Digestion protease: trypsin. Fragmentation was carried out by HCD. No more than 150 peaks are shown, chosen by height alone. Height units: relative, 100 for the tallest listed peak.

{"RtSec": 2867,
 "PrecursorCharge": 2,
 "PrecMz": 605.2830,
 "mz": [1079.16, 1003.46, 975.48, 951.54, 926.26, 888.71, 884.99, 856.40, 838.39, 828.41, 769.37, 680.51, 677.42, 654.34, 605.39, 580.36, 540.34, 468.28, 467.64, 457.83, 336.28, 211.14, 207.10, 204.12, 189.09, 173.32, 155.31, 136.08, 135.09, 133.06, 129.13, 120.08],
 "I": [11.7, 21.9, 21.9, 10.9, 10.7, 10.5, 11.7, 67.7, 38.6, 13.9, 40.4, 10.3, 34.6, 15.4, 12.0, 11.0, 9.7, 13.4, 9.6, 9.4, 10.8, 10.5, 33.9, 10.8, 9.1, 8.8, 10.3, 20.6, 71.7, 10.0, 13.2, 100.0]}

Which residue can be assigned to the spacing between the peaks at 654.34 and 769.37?
The two peaks differ by 115.03; this matches aspartate (D), residue mass 115.03.

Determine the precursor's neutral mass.
Neutral mass: 1208.551 Da; formula: (m/z − 1.00728) × 2.

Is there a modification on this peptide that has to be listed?
Yes. The peptide carries the following: a TMTpro tag on the N-terminus.

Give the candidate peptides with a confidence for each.
[TMTpro]-YADDSFTS [99%]

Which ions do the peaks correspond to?
120.08 is imm F, 129.13 is reporter, 136.08 is imm Y, 189.09 is y_2-18, 207.10 is y_2, 468.28 is b_1, 654.34 is b_3, 769.37 is b_4, 828.41 is a_5, 838.39 is b_5-18, 856.40 is b_5, 975.48 is a_6, 1003.46 is b_6